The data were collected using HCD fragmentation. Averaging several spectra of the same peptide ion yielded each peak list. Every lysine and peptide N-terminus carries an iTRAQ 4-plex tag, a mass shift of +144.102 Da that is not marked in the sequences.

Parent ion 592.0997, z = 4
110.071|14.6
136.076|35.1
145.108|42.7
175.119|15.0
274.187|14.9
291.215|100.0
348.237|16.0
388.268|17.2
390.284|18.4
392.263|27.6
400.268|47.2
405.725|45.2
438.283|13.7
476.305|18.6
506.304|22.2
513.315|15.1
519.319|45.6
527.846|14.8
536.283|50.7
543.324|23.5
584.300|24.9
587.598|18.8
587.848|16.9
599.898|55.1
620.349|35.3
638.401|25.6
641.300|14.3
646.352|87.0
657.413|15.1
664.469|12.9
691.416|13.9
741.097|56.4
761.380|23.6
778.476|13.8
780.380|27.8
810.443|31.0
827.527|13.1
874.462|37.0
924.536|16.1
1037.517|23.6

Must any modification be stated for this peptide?
No, none to report.

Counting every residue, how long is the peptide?
Peptide length = 13 residues.

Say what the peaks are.
136.076 = imm Y, 145.108 = whole tag, 274.187 = y1-NH3, 291.215 = y1, 400.268 = y6+++, 405.725 = b4++, 476.305 = y8+++, 519.319 = y9+++, 584.300 = b7++, 587.598 = p-H2O++++, 587.848 = p-NH3++++, 599.898 = y6++, 657.413 = y7++, 778.476 = y9++, 810.443 = b4, 827.527 = y4

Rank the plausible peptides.
FMKDELDKVYTKK
Posterior probability: 99%
Next best: none in contention